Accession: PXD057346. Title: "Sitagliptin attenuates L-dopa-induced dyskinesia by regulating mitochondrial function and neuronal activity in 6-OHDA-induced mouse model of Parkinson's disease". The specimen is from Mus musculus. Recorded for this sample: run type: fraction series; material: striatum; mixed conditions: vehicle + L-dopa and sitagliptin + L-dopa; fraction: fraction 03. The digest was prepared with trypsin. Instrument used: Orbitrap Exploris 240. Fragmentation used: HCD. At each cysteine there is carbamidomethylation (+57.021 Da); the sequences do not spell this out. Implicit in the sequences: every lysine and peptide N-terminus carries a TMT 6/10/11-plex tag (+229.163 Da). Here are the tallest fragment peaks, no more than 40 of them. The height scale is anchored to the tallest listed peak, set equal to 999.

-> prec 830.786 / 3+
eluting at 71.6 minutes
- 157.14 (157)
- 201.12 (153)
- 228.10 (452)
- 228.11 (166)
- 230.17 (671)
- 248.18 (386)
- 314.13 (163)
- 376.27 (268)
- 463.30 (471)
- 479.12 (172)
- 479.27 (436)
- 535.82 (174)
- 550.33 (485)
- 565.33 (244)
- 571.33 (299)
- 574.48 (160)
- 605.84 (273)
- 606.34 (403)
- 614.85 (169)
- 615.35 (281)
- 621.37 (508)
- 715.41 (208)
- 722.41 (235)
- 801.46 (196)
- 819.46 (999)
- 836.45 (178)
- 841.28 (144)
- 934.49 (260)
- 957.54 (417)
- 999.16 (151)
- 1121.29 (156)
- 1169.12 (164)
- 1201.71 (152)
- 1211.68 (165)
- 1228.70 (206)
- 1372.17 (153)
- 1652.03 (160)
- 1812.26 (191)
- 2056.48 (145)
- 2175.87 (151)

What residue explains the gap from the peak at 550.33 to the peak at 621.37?
That is a gap of 71.04, so it matches alanine (A) (residue mass 71.04).

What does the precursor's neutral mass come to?
M = (m/z − 1.00728) × 3 = 2489.336 Da.

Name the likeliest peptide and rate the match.
RLTDLEIASLSQDPTASSK [high]

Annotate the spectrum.
internal SL = 201.12, whole tag = 230.17, internal DPT = 314.13, y(1) = 376.27, y(2) = 463.30, b(6)^2 = 479.27, b(7)^2 = 535.82, y(3) = 550.33, b(8)^2 = 571.33, b(9)-H2O^2 = 605.84, b(9)-H2O^2 13C = 606.34, b(9)^2 = 614.85, y(4) = 621.37, b(4) = 715.41, y(5) = 722.41, y(6)-H2O = 801.46, y(6) = 819.46, b(13)^2 = 836.45, y(7) = 934.49, b(6) = 957.54, b(9) = 1228.70

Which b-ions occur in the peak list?
b4, b6, b7, b8, b9 and b13.

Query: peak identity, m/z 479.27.
The peak at m/z 479.27 comes from b(6)^2, that is, the first 6 residues (RLTDLE), charge 2+.

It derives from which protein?
Ectopic P granules protein 5 homolog (Epg5, Q80TA9), residues 1930 to 1948.

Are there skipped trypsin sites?
1: after R1.